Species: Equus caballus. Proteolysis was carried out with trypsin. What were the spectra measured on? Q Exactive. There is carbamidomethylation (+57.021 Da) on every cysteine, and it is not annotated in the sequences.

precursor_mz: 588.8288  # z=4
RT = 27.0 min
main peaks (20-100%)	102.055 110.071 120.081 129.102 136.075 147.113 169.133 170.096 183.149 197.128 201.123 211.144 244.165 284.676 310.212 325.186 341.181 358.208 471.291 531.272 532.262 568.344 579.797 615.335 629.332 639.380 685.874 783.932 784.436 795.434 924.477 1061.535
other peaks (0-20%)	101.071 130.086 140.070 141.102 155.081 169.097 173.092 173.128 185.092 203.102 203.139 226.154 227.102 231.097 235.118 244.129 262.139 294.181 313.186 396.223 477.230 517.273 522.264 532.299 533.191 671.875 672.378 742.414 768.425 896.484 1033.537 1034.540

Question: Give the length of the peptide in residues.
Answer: The peptide is 21 residues long.

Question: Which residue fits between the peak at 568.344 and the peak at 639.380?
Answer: That is a gap of 71.036, so it matches alanine (A) (residue mass 71.037).

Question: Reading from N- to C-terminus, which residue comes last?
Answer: K, that is, lysine.

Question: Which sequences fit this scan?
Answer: ELRVAPEEHPVLLTEAPLNPK
Conf.: 99%

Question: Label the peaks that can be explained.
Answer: immonium H at 110.071, y5 at 568.344, b11²⁺ at 629.332, b9²⁺ at 531.272, y1-H2O at 129.102, y2 at 244.165, b6-NH3²⁺ at 325.186, y5²⁺ at 284.676, b12²⁺ at 685.874, b8 at 924.477, b9 at 1061.535, a1 at 102.055, int PV-CO at 169.133, y3 at 358.208, int PV at 197.128, y1 at 147.113, y6 at 639.380, int PL at 211.144, b10²⁺ at 579.797, b14-H2O²⁺+i at 784.436, int PL-CO at 183.149, b14-H2O²⁺ at 783.932, b7 at 795.434, int PVL at 310.212, y4 at 471.291, y3-NH3 at 341.181, y1-NH3 at 130.086, int TE at 231.097, y2-H2O at 226.154, int TE-CO at 203.102, b9-H2O²⁺ at 522.264, int APLN at 396.223, y7 at 768.425, b13²⁺ at 742.414, int PE at 227.102, a8 at 896.484, int AP at 169.097, a9+i at 1034.540, int AP-CO at 141.102, a9 at 1033.537, int HP at 235.118

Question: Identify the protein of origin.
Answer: Actin, cytoplasmic 1 (ACTB, P60708), residues 93 to 113 (other genes whose proteins hold it: 1).

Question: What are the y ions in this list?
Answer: y1, y2, y3, y4, y5, y6 and y7.

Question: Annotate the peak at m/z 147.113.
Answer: Peak m/z 147.113 -> y1: the last residue (K), charge 1+.

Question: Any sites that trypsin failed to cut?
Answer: 1, after R3.